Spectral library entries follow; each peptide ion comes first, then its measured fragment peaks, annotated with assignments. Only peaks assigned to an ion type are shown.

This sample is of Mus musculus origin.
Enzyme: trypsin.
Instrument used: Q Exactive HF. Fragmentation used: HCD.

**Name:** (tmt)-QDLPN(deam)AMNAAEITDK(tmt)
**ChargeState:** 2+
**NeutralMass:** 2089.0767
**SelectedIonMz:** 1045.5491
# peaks
> '230.170' '851' <tag ion>
> '330.233' '211' <a1>
> '358.228' '104' <b1>
> '376.275' '475' <y1>
> '473.255' '999' <b2>
> '558.344' '67' <a3>
> '586.339' '298' <b3>
> '592.351' '64' <y3>
> '705.435' '65' <y4>
> '798.418' '271' <b5>
> '834.477' '84' <y5>
> '869.455' '70' <b6>
> '905.515' '62' <y6>
> '1072.587' '61' <y8-H2O>
> '1114.539' '63' <b8>
END
Conf.: 98%